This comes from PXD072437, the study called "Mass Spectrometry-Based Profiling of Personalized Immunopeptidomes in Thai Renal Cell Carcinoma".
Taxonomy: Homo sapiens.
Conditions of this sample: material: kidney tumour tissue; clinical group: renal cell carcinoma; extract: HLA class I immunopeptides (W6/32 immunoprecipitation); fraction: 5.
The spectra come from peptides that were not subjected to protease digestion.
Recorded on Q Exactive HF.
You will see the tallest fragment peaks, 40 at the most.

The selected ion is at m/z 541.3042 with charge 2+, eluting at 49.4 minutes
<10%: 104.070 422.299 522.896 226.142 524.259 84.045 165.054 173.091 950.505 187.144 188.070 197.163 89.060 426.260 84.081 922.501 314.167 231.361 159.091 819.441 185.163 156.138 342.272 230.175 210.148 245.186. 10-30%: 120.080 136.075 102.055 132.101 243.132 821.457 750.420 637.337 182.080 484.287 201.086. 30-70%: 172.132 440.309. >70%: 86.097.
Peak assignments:
132.101 y1
524.259 b4
637.337 b5
750.420 b6
821.457 b7
950.505 b8
243.132 y2-H2O
314.167 y3-H2O
84.045 a1
922.501 a8
86.097 Imm-L/I
102.055 Imm-E
Assignment: [Gln->pyro-Glu]-QQRQLIAEL
Posterior probability: 0.99
Formula: C47H80N14O15
Matched intensity: 43%
Cleavages seen: 5 of 8
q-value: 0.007
Observed mass: 1080.594 Da
Order not fixed by the main ion series: Q1-Q4